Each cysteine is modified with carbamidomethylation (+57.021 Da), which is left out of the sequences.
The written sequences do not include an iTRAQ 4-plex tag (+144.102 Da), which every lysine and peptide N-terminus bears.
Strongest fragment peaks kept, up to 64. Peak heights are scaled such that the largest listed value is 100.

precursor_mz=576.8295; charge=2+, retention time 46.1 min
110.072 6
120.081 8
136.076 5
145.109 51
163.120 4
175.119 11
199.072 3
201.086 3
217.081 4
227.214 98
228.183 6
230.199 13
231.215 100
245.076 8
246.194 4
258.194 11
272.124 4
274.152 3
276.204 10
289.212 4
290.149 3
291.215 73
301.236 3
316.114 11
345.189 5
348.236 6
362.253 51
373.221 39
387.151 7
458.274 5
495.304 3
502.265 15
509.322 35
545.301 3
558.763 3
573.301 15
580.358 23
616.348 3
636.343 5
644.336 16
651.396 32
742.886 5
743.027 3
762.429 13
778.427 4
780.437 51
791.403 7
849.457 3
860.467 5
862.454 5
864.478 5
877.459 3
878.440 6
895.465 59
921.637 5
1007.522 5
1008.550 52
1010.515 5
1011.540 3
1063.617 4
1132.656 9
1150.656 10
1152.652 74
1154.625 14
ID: IDEAAFAK (very high)
Modifications: only the fixed ones
Mass error: +1.2 ppm
Intensity explained: 60%
Bond coverage: 7 of 7
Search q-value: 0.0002
From protein: Acetyltransferase component of pyruvate dehydrogenase complex (aceF, A0AAX2TS42)
Observed mass: 1151.644 Da
Fragment assignments: F immonium at 120.08, cleaved tag at 145.11, int EA at 201.09, int DE-CO at 217.08, a1 at 230.20, int DE at 245.08, b1 at 258.19, int EAA at 272.12, int AAF at 290.15, y1 at 291.22, int DEA at 316.11, y2 at 362.25, b2 at 373.22, int DEAA at 387.15, b3 at 502.27, y3 at 509.32, b4 at 573.30, y4 at 580.36, a5 at 616.35, b5 at 644.34, y5 at 651.40, y6-H2O at 762.43, y6 at 780.44, b6 at 791.40, y7-H2O at 877.46, y7-NH3 at 878.44, y7 at 895.47, prec at 1152.65

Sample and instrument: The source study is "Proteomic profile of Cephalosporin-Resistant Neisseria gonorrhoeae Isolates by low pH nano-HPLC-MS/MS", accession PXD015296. This one is from Neisseria gonorrhoeae. Sample details: material: cells; medium: GC agar; time: 20 h growth; extract: whole-cell lysate, tryptic peptides; itraq channels: reference strain ATCC 49226 (114) and three cephalosporin-resistant clinical isolates (115, 116, 117). The peptides come from proteins digested with trypsin. Measured on Q Exactive.